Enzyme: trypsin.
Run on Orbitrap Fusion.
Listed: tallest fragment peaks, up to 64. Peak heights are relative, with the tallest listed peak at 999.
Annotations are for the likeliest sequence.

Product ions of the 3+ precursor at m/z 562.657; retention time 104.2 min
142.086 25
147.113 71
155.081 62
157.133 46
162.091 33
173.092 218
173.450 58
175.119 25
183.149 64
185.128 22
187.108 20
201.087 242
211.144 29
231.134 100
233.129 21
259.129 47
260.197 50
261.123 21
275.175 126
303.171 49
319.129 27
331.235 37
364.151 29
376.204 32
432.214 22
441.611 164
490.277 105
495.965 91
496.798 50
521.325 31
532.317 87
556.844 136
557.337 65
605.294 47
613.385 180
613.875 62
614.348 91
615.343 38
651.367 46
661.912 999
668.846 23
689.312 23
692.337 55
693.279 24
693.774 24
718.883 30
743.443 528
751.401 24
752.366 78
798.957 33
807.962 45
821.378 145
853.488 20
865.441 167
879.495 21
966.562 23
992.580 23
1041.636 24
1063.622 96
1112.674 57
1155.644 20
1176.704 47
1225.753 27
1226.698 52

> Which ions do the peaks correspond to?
[(147.113, "y1 +K"), (260.197, "y2 +I"), (331.235, "y3 +A"), (1041.636, "y9"), (521.325, "y9^2"), (1112.674, "y10 +A"), (556.844, "y10^2"), (1225.753, "y11 +I"), (613.385, "y11^2"), (661.912, "y12^2 +P"), (441.611, "y12^3"), (743.443, "y13^2 +Y"), (495.965, "y13^3"), (807.962, "y14^2 +E"), (201.087, "b2 +AE"), (364.151, "b3 +Y"), (798.957, "y14-H2O^2"), (173.092, "a2"), (157.133, "int. IA-CO"), (183.149, "int. PI-CO"), (185.128, "int. IA"), (211.144, "int. PI"), (233.129, "int. YP-CO"), (261.123, "int. YP")]

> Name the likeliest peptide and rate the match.
  AEYPIAVDRLNIAIK, probability 99%